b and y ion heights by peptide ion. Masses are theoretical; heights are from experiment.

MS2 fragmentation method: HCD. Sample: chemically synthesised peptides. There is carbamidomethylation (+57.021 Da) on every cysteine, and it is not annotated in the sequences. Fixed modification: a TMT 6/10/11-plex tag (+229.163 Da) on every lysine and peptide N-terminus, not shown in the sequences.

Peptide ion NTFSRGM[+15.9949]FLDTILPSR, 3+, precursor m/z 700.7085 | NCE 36
mz = 175.119 | RelativeIntensity = 100 | label = y1 / mz = 344.213 | RelativeIntensity = 8 | label = b1 /
mz = 359.204 | RelativeIntensity = 29 | label = y3 / mz = 418.235 | RelativeIntensity = 17 | label = b5 2+ /
mz = 445.261 | RelativeIntensity = 8 | label = b2 / mz = 472.288 | RelativeIntensity = 17 | label = y4 /
mz = 585.372 | RelativeIntensity = 12 | label = y5 / mz = 592.329 | RelativeIntensity = 12 | label = b3 /
mz = 650.339 | RelativeIntensity = 4 | label = b9 2+ / mz = 686.420 | RelativeIntensity = 67 | label = y6 /
mz = 707.853 | RelativeIntensity = 21 | label = b10 2+ / mz = 758.377 | RelativeIntensity = 17 | label = b11 2+ /
mz = 801.446 | RelativeIntensity = 33 | label = y7 / mz = 814.919 | RelativeIntensity = 12 | label = b12 2+ /
mz = 871.461 | RelativeIntensity = 8 | label = b13 2+ / mz = 914.531 | RelativeIntensity = 17 | label = y8 /
mz = 963.503 | RelativeIntensity = 8 | label = b15 2+ / mz = 1061.599 | RelativeIntensity = 12 | label = y9

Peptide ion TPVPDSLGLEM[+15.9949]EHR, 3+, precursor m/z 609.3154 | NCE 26
mz = 175.119 | RelativeIntensity = 22 | label = y1 / mz = 312.178 | RelativeIntensity = 10 | label = y2 /
mz = 331.218 | RelativeIntensity = 10 | label = b1 / mz = 359.153 | RelativeIntensity = 6 | label = y5 2+ /
mz = 415.695 | RelativeIntensity = 12 | label = y6 2+ / mz = 441.220 | RelativeIntensity = 8 | label = y3 /
mz = 444.206 | RelativeIntensity = 37 | label = y7 2+ / mz = 500.748 | RelativeIntensity = 14 | label = y8 2+ /
mz = 527.339 | RelativeIntensity = 100 | label = b3 / mz = 544.264 | RelativeIntensity = 20 | label = y9 2+ /
mz = 650.304 | RelativeIntensity = 27 | label = y11 2+ / mz = 717.298 | RelativeIntensity = 36 | label = y5 /
mz = 739.419 | RelativeIntensity = 37 | label = b5 / mz = 748.364 | RelativeIntensity = 7 | label = y13 2+ /
mz = 826.451 | RelativeIntensity = 70 | label = b6 / mz = 830.383 | RelativeIntensity = 26 | label = y6 /
mz = 887.404 | RelativeIntensity = 90 | label = y7 / mz = 939.535 | RelativeIntensity = 21 | label = b7 /
mz = 996.556 | RelativeIntensity = 24 | label = b8 / mz = 1000.488 | RelativeIntensity = 9 | label = y8 /
mz = 1202.547 | RelativeIntensity = 6 | label = y10

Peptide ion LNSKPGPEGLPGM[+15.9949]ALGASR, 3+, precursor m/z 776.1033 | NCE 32
mz = 175.119 | RelativeIntensity = 17 | label = y1 / mz = 262.151 | RelativeIntensity = 2 | label = y2 /
mz = 333.188 | RelativeIntensity = 1 | label = y3 / mz = 343.254 | RelativeIntensity = 18 | label = b1 /
mz = 390.210 | RelativeIntensity = 6 | label = y4 / mz = 438.224 | RelativeIntensity = 9 | label = y9 2+ /
mz = 451.297 | RelativeIntensity = 69 | label = b4 2+ / mz = 457.297 | RelativeIntensity = 9 | label = b2 /
mz = 499.824 | RelativeIntensity = 4 | label = b5 2+ / mz = 503.294 | RelativeIntensity = 5 | label = y5 /
mz = 523.277 | RelativeIntensity = 2 | label = y11 2+ / mz = 528.334 | RelativeIntensity = 26 | label = b6 2+ /
mz = 544.329 | RelativeIntensity = 6 | label = b3 / mz = 574.331 | RelativeIntensity = 8 | label = y6 /
mz = 576.861 | RelativeIntensity = 1 | label = b7 2+ / mz = 636.324 | RelativeIntensity = 1 | label = y13 2+ /
mz = 641.382 | RelativeIntensity = 37 | label = b8 2+ / mz = 669.893 | RelativeIntensity = 43 | label = b9 2+ /
mz = 726.435 | RelativeIntensity = 100 | label = b10 2+ / mz = 774.961 | RelativeIntensity = 2 | label = b11 2+ /
mz = 778.388 | RelativeIntensity = 3 | label = y8 / mz = 803.472 | RelativeIntensity = 6 | label = b12 2+ /
mz = 875.440 | RelativeIntensity = 30 | label = y9 / mz = 876.990 | RelativeIntensity = 3 | label = b13 2+ /
mz = 891.990 | RelativeIntensity = 2 | label = y16 2+ / mz = 901.587 | RelativeIntensity = 16 | label = b4 /
mz = 912.508 | RelativeIntensity = 5 | label = b14 2+ / mz = 935.506 | RelativeIntensity = 3 | label = y17 2+ /
mz = 969.050 | RelativeIntensity = 3 | label = b15 2+ / mz = 988.524 | RelativeIntensity = 1 | label = y10 /
mz = 992.528 | RelativeIntensity = 7 | label = y18 2+ / mz = 997.561 | RelativeIntensity = 1 | label = b16 2+ /
mz = 1033.079 | RelativeIntensity = 2 | label = b17 2+ / mz = 1045.546 | RelativeIntensity = 10 | label = y11 /
mz = 1076.595 | RelativeIntensity = 4 | label = b18 2+ / mz = 1271.641 | RelativeIntensity = 2 | label = y13 /
mz = 1328.663 | RelativeIntensity = 1 | label = y14 / mz = 1425.715 | RelativeIntensity = 8 | label = y15 /
mz = 1451.862 | RelativeIntensity = 5 | label = b10

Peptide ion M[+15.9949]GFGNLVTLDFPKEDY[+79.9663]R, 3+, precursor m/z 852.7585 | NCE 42
mz = 175.119 | RelativeIntensity = 19 | label = y1 / mz = 377.206 | RelativeIntensity = 4 | label = b1 /
mz = 418.149 | RelativeIntensity = 100 | label = y2 / mz = 434.227 | RelativeIntensity = 5 | label = b2 /
mz = 510.242 | RelativeIntensity = 3 | label = y5 2+ / mz = 533.176 | RelativeIntensity = 12 | label = y3 /
mz = 558.768 | RelativeIntensity = 11 | label = y6 2+ / mz = 581.295 | RelativeIntensity = 6 | label = b3 /
mz = 632.302 | RelativeIntensity = 27 | label = y7 2+ / mz = 638.317 | RelativeIntensity = 3 | label = b4 /
mz = 662.218 | RelativeIntensity = 3 | label = y4 / mz = 689.816 | RelativeIntensity = 2 | label = y8 2+ /
mz = 746.358 | RelativeIntensity = 2 | label = y9 2+ / mz = 752.360 | RelativeIntensity = 16 | label = b5 /
mz = 796.882 | RelativeIntensity = 1 | label = y10 2+ / mz = 865.444 | RelativeIntensity = 7 | label = b6 /
mz = 964.512 | RelativeIntensity = 2 | label = b7 / mz = 1116.529 | RelativeIntensity = 7 | label = y6 /
mz = 1263.597 | RelativeIntensity = 6 | label = y7 / mz = 1378.624 | RelativeIntensity = 2 | label = y8 /
mz = 1592.756 | RelativeIntensity = 3 | label = y10 / mz = 1691.824 | RelativeIntensity = 1 | label = y11

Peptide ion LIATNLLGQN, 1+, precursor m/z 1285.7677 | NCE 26
mz = 261.119 | RelativeIntensity = 1 | label = y2 / mz = 318.141 | RelativeIntensity = 1 | label = y3 /
mz = 343.254 | RelativeIntensity = 13 | label = b1 / mz = 431.225 | RelativeIntensity = 3 | label = y4 /
mz = 456.338 | RelativeIntensity = 31 | label = b2 / mz = 527.375 | RelativeIntensity = 28 | label = b3 /
mz = 544.309 | RelativeIntensity = 2 | label = y5 / mz = 628.423 | RelativeIntensity = 25 | label = b4 /
mz = 658.352 | RelativeIntensity = 2 | label = y6 / mz = 742.466 | RelativeIntensity = 34 | label = b5 /
mz = 759.400 | RelativeIntensity = 3 | label = y7 / mz = 830.437 | RelativeIntensity = 4 | label = y8 /
mz = 855.550 | RelativeIntensity = 77 | label = b6 / mz = 943.521 | RelativeIntensity = 5 | label = y9 /
mz = 968.634 | RelativeIntensity = 100 | label = b7 / mz = 1025.656 | RelativeIntensity = 29 | label = b8 /
mz = 1153.714 | RelativeIntensity = 57 | label = b9

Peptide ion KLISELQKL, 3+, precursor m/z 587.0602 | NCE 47
mz = 132.102 | RelativeIntensity = 2 | label = y1 / mz = 294.218 | RelativeIntensity = 100 | label = b1 2+ /
mz = 350.760 | RelativeIntensity = 88 | label = b2 2+ / mz = 407.302 | RelativeIntensity = 48 | label = b3 2+ /
mz = 450.818 | RelativeIntensity = 39 | label = b4 2+ / mz = 489.360 | RelativeIntensity = 45 | label = y2 /
mz = 515.339 | RelativeIntensity = 72 | label = b5 2+ / mz = 571.881 | RelativeIntensity = 16 | label = b6 2+ /
mz = 587.428 | RelativeIntensity = 44 | label = b1 / mz = 617.418 | RelativeIntensity = 31 | label = y3 /
mz = 635.910 | RelativeIntensity = 9 | label = b7 2+ / mz = 700.512 | RelativeIntensity = 19 | label = b2 /
mz = 730.502 | RelativeIntensity = 15 | label = y4 / mz = 813.596 | RelativeIntensity = 13 | label = b3 /
mz = 859.545 | RelativeIntensity = 7 | label = y5 / mz = 900.628 | RelativeIntensity = 9 | label = b4 /
mz = 946.577 | RelativeIntensity = 16 | label = y6 / mz = 1029.671 | RelativeIntensity = 19 | label = b5 /
mz = 1059.661 | RelativeIntensity = 6 | label = y7 / mz = 1142.755 | RelativeIntensity = 5 | label = b6 /
mz = 1172.745 | RelativeIntensity = 4 | label = y8 / mz = 1270.813 | RelativeIntensity = 5 | label = b7

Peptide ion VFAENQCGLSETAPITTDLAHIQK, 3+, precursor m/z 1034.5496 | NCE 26
mz = 329.239 | RelativeIntensity = 13 | label = b1 / mz = 376.276 | RelativeIntensity = 22 | label = y1 /
mz = 377.742 | RelativeIntensity = 34 | label = y4 2+ / mz = 413.261 | RelativeIntensity = 6 | label = y5 2+ /
mz = 469.803 | RelativeIntensity = 21 | label = y6 2+ / mz = 476.307 | RelativeIntensity = 10 | label = b2 /
mz = 504.334 | RelativeIntensity = 47 | label = y2 / mz = 527.316 | RelativeIntensity = 5 | label = y7 2+ /
mz = 547.344 | RelativeIntensity = 8 | label = b3 / mz = 577.840 | RelativeIntensity = 4 | label = y8 2+ /
mz = 617.418 | RelativeIntensity = 33 | label = y3 / mz = 628.364 | RelativeIntensity = 20 | label = y9 2+ /
mz = 676.387 | RelativeIntensity = 15 | label = b4 / mz = 733.432 | RelativeIntensity = 100 | label = y11 2+ /
mz = 754.477 | RelativeIntensity = 33 | label = y4 / mz = 768.951 | RelativeIntensity = 20 | label = y12 2+ /
mz = 790.430 | RelativeIntensity = 8 | label = b5 / mz = 819.475 | RelativeIntensity = 12 | label = y13 2+ /
mz = 825.514 | RelativeIntensity = 20 | label = y5 / mz = 883.996 | RelativeIntensity = 7 | label = y14 2+ /
mz = 918.488 | RelativeIntensity = 15 | label = b6 / mz = 927.512 | RelativeIntensity = 13 | label = y15 2+ /
mz = 938.598 | RelativeIntensity = 10 | label = y6 / mz = 1012.565 | RelativeIntensity = 9 | label = y17 2+ /
mz = 1053.625 | RelativeIntensity = 8 | label = y7 / mz = 1078.519 | RelativeIntensity = 12 | label = b7 /
mz = 1135.540 | RelativeIntensity = 14 | label = b8 / mz = 1154.673 | RelativeIntensity = 11 | label = y8 /
mz = 1243.115 | RelativeIntensity = 10 | label = b21 2+ / mz = 1248.624 | RelativeIntensity = 21 | label = b9 /
mz = 1255.721 | RelativeIntensity = 15 | label = y9 / mz = 1299.657 | RelativeIntensity = 15 | label = b22 2+ /
mz = 1465.858 | RelativeIntensity = 42 | label = y11 / mz = 1536.895 | RelativeIntensity = 6 | label = y12 /
mz = 1636.784 | RelativeIntensity = 14 | label = b13